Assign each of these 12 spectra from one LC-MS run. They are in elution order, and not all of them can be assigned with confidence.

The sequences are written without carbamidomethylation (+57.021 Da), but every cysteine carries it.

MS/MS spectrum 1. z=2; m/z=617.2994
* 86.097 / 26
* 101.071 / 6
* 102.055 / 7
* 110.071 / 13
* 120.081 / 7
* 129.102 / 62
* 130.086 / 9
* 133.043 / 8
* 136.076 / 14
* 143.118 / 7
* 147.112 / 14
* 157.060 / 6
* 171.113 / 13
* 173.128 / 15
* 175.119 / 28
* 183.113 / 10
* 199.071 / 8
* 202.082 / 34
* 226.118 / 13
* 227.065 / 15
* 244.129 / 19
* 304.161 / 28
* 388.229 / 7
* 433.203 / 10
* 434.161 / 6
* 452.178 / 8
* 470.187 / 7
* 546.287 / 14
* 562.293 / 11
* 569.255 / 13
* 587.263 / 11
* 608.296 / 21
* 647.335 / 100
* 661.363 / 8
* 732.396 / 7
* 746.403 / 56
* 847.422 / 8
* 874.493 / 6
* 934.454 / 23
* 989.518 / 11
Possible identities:
- [+42.0106]-SDDKVTLEER, highly likely
Error: -3.4 ppm; Backbone bonds with an ion: 8 of 9; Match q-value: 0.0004; Protein's organism: Homo sapiens; Stretches of unproven order: S1-D2
Identified fragments:
* 86.097 / 26 "imm(L/I)"
* 101.071 / 6 "n/a"
* 102.055 / 7 "a1"
* 110.071 / 13 "n/a"
* 120.081 / 7 "n/a"
* 129.102 / 62 "n/a"
* 130.086 / 9 "n/a"
* 133.043 / 8 "n/a"
* 136.076 / 14 "n/a"
* 143.118 / 7 "n/a"
* 147.112 / 14 "n/a"
* 157.060 / 6 "n/a"
* 171.113 / 13 "n/a"
* 173.128 / 15 "n/a"
* 175.119 / 28 "y1"
* 183.113 / 10 "n/a"
* 199.071 / 8 "n/a"
* 202.082 / 34 "n/a"
* 226.118 / 13 "n/a"
* 227.065 / 15 "b2-H2O"
* 244.129 / 19 "internal DK"
* 304.161 / 28 "y2"
* 388.229 / 7 "n/a"
* 433.203 / 10 "y3"
* 434.161 / 6 "n/a"
* 452.178 / 8 "n/a"
* 470.187 / 7 "b4-H2O"
* 546.287 / 14 "y4"
* 562.293 / 11 "n/a"
* 569.255 / 13 "b5-H2O"
* 587.263 / 11 "b5"
* 608.296 / 21 "parent-H2O^2"
* 647.335 / 100 "y5"
* 661.363 / 8 "n/a"
* 732.396 / 7 "n/a"
* 746.403 / 56 "y6"
* 847.422 / 8 "n/a"
* 874.493 / 6 "y7"
* 934.454 / 23 "n/a"
* 989.518 / 11 "y8"

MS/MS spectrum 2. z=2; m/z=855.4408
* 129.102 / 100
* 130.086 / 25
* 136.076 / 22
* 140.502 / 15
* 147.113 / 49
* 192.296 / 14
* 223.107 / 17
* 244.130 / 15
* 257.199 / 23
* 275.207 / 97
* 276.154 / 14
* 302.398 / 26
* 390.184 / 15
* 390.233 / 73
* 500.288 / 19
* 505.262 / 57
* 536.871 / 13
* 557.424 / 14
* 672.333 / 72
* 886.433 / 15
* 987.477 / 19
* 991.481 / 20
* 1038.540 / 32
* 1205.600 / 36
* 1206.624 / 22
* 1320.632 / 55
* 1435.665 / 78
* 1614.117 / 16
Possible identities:
- LRTEGDGVYTLN[+0.9840]DKK, almost certain
Error: +2.3 ppm; Backbone bonds with an ion: 7 of 14; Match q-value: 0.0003; Stretches of unproven order: L1-E4, G5-D6, G7-Y9, T10-L11
Identified fragments:
* 129.102 / 100 "y1-H2O"
* 130.086 / 25 "y1-NH3"
* 136.076 / 22 "imm(Y)"
* 140.502 / 15 "n/a"
* 147.113 / 49 "y1"
* 192.296 / 14 "n/a"
* 223.107 / 17 "n/a"
* 244.130 / 15 "internal DK"
* 257.199 / 23 "y2-H2O"
* 275.207 / 97 "y2"
* 276.154 / 14 "n/a"
* 302.398 / 26 "n/a"
* 390.184 / 15 "n/a"
* 390.233 / 73 "y3"
* 500.288 / 19 "b4"
* 505.262 / 57 "y4"
* 536.871 / 13 "n/a"
* 557.424 / 14 "n/a"
* 672.333 / 72 "b6"
* 886.433 / 15 "n/a"
* 987.477 / 19 "n/a"
* 991.481 / 20 "b9"
* 1038.540 / 32 "y9"
* 1205.600 / 36 "b11"
* 1206.624 / 22 "n/a"
* 1320.632 / 55 "b12"
* 1435.665 / 78 "b13"
* 1614.117 / 16 "n/a"

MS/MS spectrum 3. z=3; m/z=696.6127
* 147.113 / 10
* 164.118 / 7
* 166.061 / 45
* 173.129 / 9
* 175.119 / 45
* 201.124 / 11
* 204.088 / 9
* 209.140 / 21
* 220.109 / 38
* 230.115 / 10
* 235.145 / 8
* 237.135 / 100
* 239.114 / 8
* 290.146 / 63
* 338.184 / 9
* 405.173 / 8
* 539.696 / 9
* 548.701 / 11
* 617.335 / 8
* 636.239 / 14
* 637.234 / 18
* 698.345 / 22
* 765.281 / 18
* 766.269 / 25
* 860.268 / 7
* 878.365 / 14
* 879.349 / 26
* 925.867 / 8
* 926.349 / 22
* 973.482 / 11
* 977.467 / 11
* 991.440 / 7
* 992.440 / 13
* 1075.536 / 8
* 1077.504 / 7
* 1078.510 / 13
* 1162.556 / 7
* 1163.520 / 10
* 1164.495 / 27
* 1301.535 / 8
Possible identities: unidentified

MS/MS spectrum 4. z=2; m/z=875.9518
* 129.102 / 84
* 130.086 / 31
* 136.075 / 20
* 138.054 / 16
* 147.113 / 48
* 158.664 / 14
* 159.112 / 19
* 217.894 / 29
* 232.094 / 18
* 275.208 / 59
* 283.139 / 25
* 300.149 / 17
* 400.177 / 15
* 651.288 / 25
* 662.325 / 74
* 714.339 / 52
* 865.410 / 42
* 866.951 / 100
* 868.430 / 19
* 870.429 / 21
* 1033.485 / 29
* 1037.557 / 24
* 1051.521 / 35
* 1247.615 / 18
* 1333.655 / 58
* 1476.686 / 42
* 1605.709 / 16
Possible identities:
- [+42.0106]-LRTEGDGVYTLNDKK, less likely
Identified fragments:
* 129.102 / 84 "y1-H2O"
* 130.086 / 31 "y1-NH3"
* 136.075 / 20 "imm(Y)"
* 138.054 / 16 "n/a"
* 147.113 / 48 "y1"
* 158.664 / 14 "n/a"
* 159.112 / 19 "n/a"
* 217.894 / 29 "n/a"
* 232.094 / 18 "n/a"
* 275.208 / 59 "y2"
* 283.139 / 25 "n/a"
* 300.149 / 17 "n/a"
* 400.177 / 15 "n/a"
* 651.288 / 25 "n/a"
* 662.325 / 74 "n/a"
* 714.339 / 52 "b6"
* 865.410 / 42 "n/a"
* 866.951 / 100 "parent-H2O^2"
* 868.430 / 19 "n/a"
* 870.429 / 21 "b8"
* 1033.485 / 29 "b9"
* 1037.557 / 24 "y9"
* 1051.521 / 35 "n/a"
* 1247.615 / 18 "b11"
* 1333.655 / 58 "n/a"
* 1476.686 / 42 "b13"
* 1605.709 / 16 "n/a"

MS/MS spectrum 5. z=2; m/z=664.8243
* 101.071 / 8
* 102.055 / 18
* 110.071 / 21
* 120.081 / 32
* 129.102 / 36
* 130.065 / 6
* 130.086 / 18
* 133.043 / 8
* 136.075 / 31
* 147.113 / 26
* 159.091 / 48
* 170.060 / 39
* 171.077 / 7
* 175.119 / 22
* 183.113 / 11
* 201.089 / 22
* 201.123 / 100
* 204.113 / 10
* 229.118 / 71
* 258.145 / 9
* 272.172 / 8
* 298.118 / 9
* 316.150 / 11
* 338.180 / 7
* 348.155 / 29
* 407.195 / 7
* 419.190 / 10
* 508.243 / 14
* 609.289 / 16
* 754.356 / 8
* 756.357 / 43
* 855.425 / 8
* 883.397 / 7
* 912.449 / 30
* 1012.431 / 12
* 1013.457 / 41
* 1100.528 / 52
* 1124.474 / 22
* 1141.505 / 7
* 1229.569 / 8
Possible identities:
- VESTGVFTTMEK, almost certain
Error: +0.8 ppm; Backbone bonds with an ion: 10 of 11; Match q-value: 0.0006; Protein's organism: Homo sapiens; Stretches of unproven order: M10-E11
Identified fragments:
* 101.071 / 8 "n/a"
* 102.055 / 18 "imm(E)"
* 110.071 / 21 "n/a"
* 120.081 / 32 "imm(F)"
* 129.102 / 36 "y1-H2O"
* 130.065 / 6 "n/a"
* 130.086 / 18 "y1-NH3"
* 133.043 / 8 "n/a"
* 136.075 / 31 "n/a"
* 147.113 / 26 "y1"
* 159.091 / 48 "n/a"
* 170.060 / 39 "n/a"
* 171.077 / 7 "n/a"
* 175.119 / 22 "n/a"
* 183.113 / 11 "n/a"
* 201.089 / 22 "n/a"
* 201.123 / 100 "a2"
* 204.113 / 10 "n/a"
* 229.118 / 71 "b2"
* 258.145 / 9 "y2-H2O"
* 272.172 / 8 "n/a"
* 298.118 / 9 "n/a"
* 316.150 / 11 "b3"
* 338.180 / 7 "n/a"
* 348.155 / 29 "n/a"
* 407.195 / 7 "y3"
* 419.190 / 10 "n/a"
* 508.243 / 14 "y4"
* 609.289 / 16 "y5"
* 754.356 / 8 "n/a"
* 756.357 / 43 "y6"
* 855.425 / 8 "y7"
* 883.397 / 7 "n/a"
* 912.449 / 30 "y8"
* 1012.431 / 12 "n/a"
* 1013.457 / 41 "n/a"
* 1100.528 / 52 "y10"
* 1124.474 / 22 "n/a"
* 1141.505 / 7 "n/a"
* 1229.569 / 8 "y11"

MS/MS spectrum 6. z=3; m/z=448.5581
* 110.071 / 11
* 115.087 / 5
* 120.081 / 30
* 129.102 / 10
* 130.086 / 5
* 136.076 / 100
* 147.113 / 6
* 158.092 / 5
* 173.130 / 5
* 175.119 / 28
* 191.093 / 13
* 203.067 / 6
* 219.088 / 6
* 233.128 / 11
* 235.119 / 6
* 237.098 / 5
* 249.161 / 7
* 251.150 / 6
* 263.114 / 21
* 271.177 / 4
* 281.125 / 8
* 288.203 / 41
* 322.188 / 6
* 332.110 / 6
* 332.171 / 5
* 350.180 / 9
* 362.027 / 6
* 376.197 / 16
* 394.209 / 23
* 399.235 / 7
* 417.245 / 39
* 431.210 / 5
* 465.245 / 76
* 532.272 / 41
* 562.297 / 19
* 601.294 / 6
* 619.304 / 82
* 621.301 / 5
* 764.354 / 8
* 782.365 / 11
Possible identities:
- [+42.0106]-THLAPYSDELR, highly likely
Error: +0.6 ppm; Backbone bonds with an ion: 9 of 10; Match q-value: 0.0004; Protein's organism: Homo sapiens; Stretches of unproven order: T1-H2
Identified fragments:
* 110.071 / 11 "imm(H)"
* 115.087 / 5 "n/a"
* 120.081 / 30 "n/a"
* 129.102 / 10 "n/a"
* 130.086 / 5 "n/a"
* 136.076 / 100 "imm(Y)"
* 147.113 / 6 "n/a"
* 158.092 / 5 "y1-NH3"
* 173.130 / 5 "n/a"
* 175.119 / 28 "y1"
* 191.093 / 13 "n/a"
* 203.067 / 6 "internal SD"
* 219.088 / 6 "n/a"
* 233.128 / 11 "b4^2"
* 235.119 / 6 "n/a"
* 237.098 / 5 "n/a"
* 249.161 / 7 "n/a"
* 251.150 / 6 "internal HL"
* 263.114 / 21 "b2-H2O"
* 271.177 / 4 "y2-NH3"
* 281.125 / 8 "b2"
* 288.203 / 41 "y2"
* 322.188 / 6 "internal HLA"
* 332.110 / 6 "internal SDE"
* 332.171 / 5 "n/a"
* 350.180 / 9 "n/a"
* 362.027 / 6 "n/a"
* 376.197 / 16 "b3-H2O"
* 394.209 / 23 "b3"
* 399.235 / 7 "y3-H2O"
* 417.245 / 39 "y3"
* 431.210 / 5 "y7-H2O^2"
* 465.245 / 76 "b4"
* 532.272 / 41 "y4"
* 562.297 / 19 "b5"
* 601.294 / 6 "y5-H2O"
* 619.304 / 82 "y5"
* 621.301 / 5 "n/a"
* 764.354 / 8 "y6-H2O"
* 782.365 / 11 "y6"

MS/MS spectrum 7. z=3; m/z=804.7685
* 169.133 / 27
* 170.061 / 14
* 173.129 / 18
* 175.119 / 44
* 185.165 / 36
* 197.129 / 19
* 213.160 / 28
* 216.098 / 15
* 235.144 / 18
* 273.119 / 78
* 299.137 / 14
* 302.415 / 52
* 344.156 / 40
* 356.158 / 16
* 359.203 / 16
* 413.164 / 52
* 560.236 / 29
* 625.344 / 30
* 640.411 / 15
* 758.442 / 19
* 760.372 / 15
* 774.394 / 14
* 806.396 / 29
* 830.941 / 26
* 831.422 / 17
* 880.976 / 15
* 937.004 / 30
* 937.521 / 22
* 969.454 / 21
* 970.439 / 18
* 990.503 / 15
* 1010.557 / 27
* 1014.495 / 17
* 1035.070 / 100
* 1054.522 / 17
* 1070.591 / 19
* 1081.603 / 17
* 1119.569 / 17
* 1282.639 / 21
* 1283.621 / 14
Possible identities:
- SGQAPVLVIYEDSKRPSGIPE[+14.0157]R, less likely
- SGQAPVLVIYE[+14.0157]DSKRPSGIPER, less likely
- SGQAPVLVIYED[+14.0157]SKRPSGIPER, less likely
- SGQAPVLVIYEDSKR[+14.0157]PSGIPER, less likely
The peaks do not settle the modification site.
Identified fragments for the first candidate:
* 169.133 / 27 "n/a"
* 170.061 / 14 "n/a"
* 173.129 / 18 "n/a"
* 175.119 / 44 "y1"
* 185.165 / 36 "n/a"
* 197.129 / 19 "n/a"
* 213.160 / 28 "n/a"
* 216.098 / 15 "n/a"
* 235.144 / 18 "n/a"
* 273.119 / 78 "b3"
* 299.137 / 14 "n/a"
* 302.415 / 52 "n/a"
* 344.156 / 40 "b4"
* 356.158 / 16 "n/a"
* 359.203 / 16 "n/a"
* 413.164 / 52 "n/a"
* 560.236 / 29 "n/a"
* 625.344 / 30 "n/a"
* 640.411 / 15 "n/a"
* 758.442 / 19 "n/a"
* 760.372 / 15 "n/a"
* 774.394 / 14 "y13^2"
* 806.396 / 29 "n/a"
* 830.941 / 26 "y14^2"
* 831.422 / 17 "n/a"
* 880.976 / 15 "n/a"
* 937.004 / 30 "y16^2"
* 937.521 / 22 "n/a"
* 969.454 / 21 "n/a"
* 970.439 / 18 "n/a"
* 990.503 / 15 "n/a"
* 1010.557 / 27 "n/a"
* 1014.495 / 17 "n/a"
* 1035.070 / 100 "y18^2"
* 1054.522 / 17 "n/a"
* 1070.591 / 19 "y19^2"
* 1081.603 / 17 "n/a"
* 1119.569 / 17 "n/a"
* 1282.639 / 21 "n/a"
* 1283.621 / 14 "n/a"

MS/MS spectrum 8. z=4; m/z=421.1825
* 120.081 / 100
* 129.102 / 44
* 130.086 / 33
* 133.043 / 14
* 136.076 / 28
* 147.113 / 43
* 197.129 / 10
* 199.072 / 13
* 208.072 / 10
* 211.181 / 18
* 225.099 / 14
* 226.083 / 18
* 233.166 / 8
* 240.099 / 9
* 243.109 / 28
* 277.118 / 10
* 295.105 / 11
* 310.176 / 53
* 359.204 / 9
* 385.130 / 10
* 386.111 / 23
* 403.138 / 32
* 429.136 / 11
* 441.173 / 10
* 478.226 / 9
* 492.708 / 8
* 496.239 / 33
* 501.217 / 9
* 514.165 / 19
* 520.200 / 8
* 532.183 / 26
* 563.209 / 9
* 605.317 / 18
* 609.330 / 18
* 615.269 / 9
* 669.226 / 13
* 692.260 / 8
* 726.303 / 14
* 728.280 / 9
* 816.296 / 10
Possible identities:
- QNCELFEQLGEYK and an aluminium ion in place of three protons (+23.958 Da), position not fixed by the fragments, highly likely
Protein's organism: Homo sapiens
Identified fragments:
* 120.081 / 100 "imm(F)"
* 129.102 / 44 "y1-H2O"
* 130.086 / 33 "y1-NH3"
* 133.043 / 14 "imm(C(cam))"
* 136.076 / 28 "imm(Y)"
* 147.113 / 43 "y1"
* 197.129 / 10 "n/a"
* 199.072 / 13 "n/a"
* 208.072 / 10 "n/a"
* 211.181 / 18 "n/a"
* 225.099 / 14 "b2-H2O"
* 226.083 / 18 "b2-NH3"
* 233.166 / 8 "n/a"
* 240.099 / 9 "n/a"
* 243.109 / 28 "b2"
* 277.118 / 10 "internal FE"
* 295.105 / 11 "n/a"
* 310.176 / 53 "y2"
* 359.204 / 9 "n/a"
* 385.130 / 10 "b3-H2O"
* 386.111 / 23 "b3-NH3"
* 403.138 / 32 "b3"
* 429.136 / 11 "n/a"
* 441.173 / 10 "n/a"
* 478.226 / 9 "y4-H2O"
* 492.708 / 8 "n/a"
* 496.239 / 33 "y4"
* 501.217 / 9 "n/a"
* 514.165 / 19 "n/a"
* 520.200 / 8 "n/a"
* 532.183 / 26 "n/a"
* 563.209 / 9 "n/a"
* 605.317 / 18 "n/a"
* 609.330 / 18 "y5"
* 615.269 / 9 "n/a"
* 669.226 / 13 "b5"
* 692.260 / 8 "n/a"
* 726.303 / 14 "n/a"
* 728.280 / 9 "n/a"
* 816.296 / 10 "b6"

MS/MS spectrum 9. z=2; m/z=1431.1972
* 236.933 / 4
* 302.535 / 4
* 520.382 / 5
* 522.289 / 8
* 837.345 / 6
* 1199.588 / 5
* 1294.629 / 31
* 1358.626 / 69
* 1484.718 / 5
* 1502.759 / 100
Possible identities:
- VNCTTQPCPTAKAPTCGLCEVARLR via the M+1 peak, less likely
Identified fragments:
* 236.933 / 4 "n/a"
* 302.535 / 4 "n/a"
* 520.382 / 5 "n/a"
* 522.289 / 8 "n/a"
* 837.345 / 6 "n/a"
* 1199.588 / 5 "n/a"
* 1294.629 / 31 "n/a"
* 1358.626 / 69 "b12"
* 1484.718 / 5 "y13-H2O"
* 1502.759 / 100 "y13"

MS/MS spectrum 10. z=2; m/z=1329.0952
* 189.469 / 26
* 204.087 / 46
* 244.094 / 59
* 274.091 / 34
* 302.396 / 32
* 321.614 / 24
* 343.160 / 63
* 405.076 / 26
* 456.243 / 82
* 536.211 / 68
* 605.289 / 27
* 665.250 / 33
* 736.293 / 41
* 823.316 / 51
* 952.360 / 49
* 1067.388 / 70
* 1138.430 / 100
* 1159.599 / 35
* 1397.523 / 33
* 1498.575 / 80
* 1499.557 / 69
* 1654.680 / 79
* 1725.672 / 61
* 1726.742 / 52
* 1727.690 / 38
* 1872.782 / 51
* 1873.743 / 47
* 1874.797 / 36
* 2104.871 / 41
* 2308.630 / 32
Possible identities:
- LVNEVTEFAK[+27.9949]TCVADESAENCDK, highly likely
Error: +4.7 ppm; Backbone bonds with an ion: 13 of 22; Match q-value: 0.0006; Protein's organism: Homo sapiens; Stretches of unproven order: L1-E4, V5-E7, C12-V13, N20-K23
Identified fragments:
* 189.469 / 26 "n/a"
* 204.087 / 46 "n/a"
* 244.094 / 59 "internal NE"
* 274.091 / 34 "n/a"
* 302.396 / 32 "n/a"
* 321.614 / 24 "n/a"
* 343.160 / 63 "internal VNE"
* 405.076 / 26 "n/a"
* 456.243 / 82 "b4"
* 536.211 / 68 "y4"
* 605.289 / 27 "n/a"
* 665.250 / 33 "y5"
* 736.293 / 41 "y6"
* 823.316 / 51 "y7"
* 952.360 / 49 "y8"
* 1067.388 / 70 "y9"
* 1138.430 / 100 "y10"
* 1159.599 / 35 "b10"
* 1397.523 / 33 "y12"
* 1498.575 / 80 "y13"
* 1499.557 / 69 "n/a"
* 1654.680 / 79 "y14"
* 1725.672 / 61 "y15"
* 1726.742 / 52 "n/a"
* 1727.690 / 38 "n/a"
* 1872.782 / 51 "y16"
* 1873.743 / 47 "n/a"
* 1874.797 / 36 "n/a"
* 2104.871 / 41 "n/a"
* 2308.630 / 32 "n/a"

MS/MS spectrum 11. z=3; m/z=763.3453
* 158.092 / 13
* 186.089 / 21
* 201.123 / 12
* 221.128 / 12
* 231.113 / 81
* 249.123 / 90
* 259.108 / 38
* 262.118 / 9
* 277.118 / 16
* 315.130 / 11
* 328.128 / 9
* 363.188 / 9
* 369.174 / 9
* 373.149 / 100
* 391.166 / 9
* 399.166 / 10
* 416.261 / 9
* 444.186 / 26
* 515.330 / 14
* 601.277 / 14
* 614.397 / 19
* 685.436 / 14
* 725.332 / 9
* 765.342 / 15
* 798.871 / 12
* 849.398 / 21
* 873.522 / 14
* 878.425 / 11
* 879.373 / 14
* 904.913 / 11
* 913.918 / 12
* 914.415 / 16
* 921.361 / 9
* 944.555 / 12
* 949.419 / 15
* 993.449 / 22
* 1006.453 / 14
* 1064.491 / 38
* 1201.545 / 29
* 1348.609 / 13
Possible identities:
- EFNAETFTFHADICT[+27.9949]LSEK, more likely than not
- EFNAETFTFHADICTLS[+27.9949]EK, less likely
The peaks do not settle the modification site.
Protein's organism: Homo sapiens
Identified fragments for the first candidate:
* 158.092 / 13 "n/a"
* 186.089 / 21 "n/a"
* 201.123 / 12 "internal LS"
* 221.128 / 12 "n/a"
* 231.113 / 81 "n/a"
* 249.123 / 90 "a2"
* 259.108 / 38 "b2-H2O"
* 262.118 / 9 "internal FN"
* 277.118 / 16 "b2"
* 315.130 / 11 "internal NAE"
* 328.128 / 9 "n/a"
* 363.188 / 9 "y3"
* 369.174 / 9 "n/a"
* 373.149 / 100 "b3-H2O"
* 391.166 / 9 "b3"
* 399.166 / 10 "n/a"
* 416.261 / 9 "n/a"
* 444.186 / 26 "b4-H2O"
* 515.330 / 14 "n/a"
* 601.277 / 14 "y10^2"
* 614.397 / 19 "n/a"
* 685.436 / 14 "n/a"
* 725.332 / 9 "y12^2"
* 765.342 / 15 "y6"
* 798.871 / 12 "y13^2"
* 849.398 / 21 "y14^2"
* 873.522 / 14 "n/a"
* 878.425 / 11 "y7"
* 879.373 / 14 "n/a"
* 904.913 / 11 "y15-H2O^2"
* 913.918 / 12 "y15^2"
* 914.415 / 16 "y15^2 isotope"
* 921.361 / 9 "n/a"
* 944.555 / 12 "n/a"
* 949.419 / 15 "y16^2"
* 993.449 / 22 "y8"
* 1006.453 / 14 "y17^2"
* 1064.491 / 38 "y9"
* 1201.545 / 29 "y10"
* 1348.609 / 13 "y11"

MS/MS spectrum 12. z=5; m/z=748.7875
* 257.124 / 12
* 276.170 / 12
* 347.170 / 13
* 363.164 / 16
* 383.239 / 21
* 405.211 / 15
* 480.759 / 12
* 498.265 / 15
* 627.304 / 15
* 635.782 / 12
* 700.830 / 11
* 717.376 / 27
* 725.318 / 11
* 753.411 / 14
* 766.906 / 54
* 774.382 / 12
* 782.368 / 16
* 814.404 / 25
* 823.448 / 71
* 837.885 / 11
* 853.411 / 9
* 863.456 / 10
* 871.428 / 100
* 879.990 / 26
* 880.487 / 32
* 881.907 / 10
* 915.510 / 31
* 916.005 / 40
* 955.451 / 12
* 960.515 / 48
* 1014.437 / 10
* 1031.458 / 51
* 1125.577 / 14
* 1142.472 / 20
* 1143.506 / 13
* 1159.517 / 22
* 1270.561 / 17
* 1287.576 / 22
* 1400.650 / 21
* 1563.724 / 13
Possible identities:
- FKDLGEENFK[+42.0106]ALVLIAFAQYLQQCPFEDHVK, less likely
- [+42.0106]-FKDLGEENFKALVLIAFAQYLQQCPFEDHVK, less likely
- FK[+42.0106]DLGEENFKALVLIAFAQYLQQCPFEDHVK, less likely
The peaks do not settle the modification site.
Identified fragments for the first candidate:
* 257.124 / 12 "internal QQ"
* 276.170 / 12 "b2"
* 347.170 / 13 "internal FAQ"
* 363.164 / 16 "internal AQY"
* 383.239 / 21 "y3"
* 405.211 / 15 "internal QYL"
* 480.759 / 12 "n/a"
* 498.265 / 15 "y4"
* 627.304 / 15 "y5"
* 635.782 / 12 "y10-NH3^2"
* 700.830 / 11 "y11^2"
* 717.376 / 27 "n/a"
* 725.318 / 11 "internal PFEDHV"
* 753.411 / 14 "n/a"
* 766.906 / 54 "n/a"
* 774.382 / 12 "y6"
* 782.368 / 16 "y12^2"
* 814.404 / 25 "n/a"
* 823.448 / 71 "n/a"
* 837.885 / 11 "y13-NH3^2"
* 853.411 / 9 "y7-H2O"
* 863.456 / 10 "n/a"
* 871.428 / 100 "y7"
* 879.990 / 26 "n/a"
* 880.487 / 32 "b15^2"
* 881.907 / 10 "y14^2"
* 915.510 / 31 "n/a"
* 916.005 / 40 "b16^2"
* 955.451 / 12 "y15^2"
* 960.515 / 48 "n/a"
* 1014.437 / 10 "y8-NH3"
* 1031.458 / 51 "y8"
* 1125.577 / 14 "n/a"
* 1142.472 / 20 "y9-NH3"
* 1143.506 / 13 "n/a"
* 1159.517 / 22 "y9"
* 1270.561 / 17 "y10-NH3"
* 1287.576 / 22 "y10"
* 1400.650 / 21 "y11"
* 1563.724 / 13 "y12"

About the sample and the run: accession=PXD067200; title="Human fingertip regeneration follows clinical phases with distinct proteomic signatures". Sampled organism(s): Homo sapiens. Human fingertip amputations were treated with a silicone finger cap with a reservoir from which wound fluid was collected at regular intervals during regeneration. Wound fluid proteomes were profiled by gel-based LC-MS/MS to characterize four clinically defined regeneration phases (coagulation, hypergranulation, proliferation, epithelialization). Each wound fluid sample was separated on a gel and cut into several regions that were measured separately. Sample details: material: wound fluid; clinical group: fingertip amputation wound; treatment: silicone finger cap. The proteins were cleaved with trypsin. Note that the instrument was Q Exactive HF.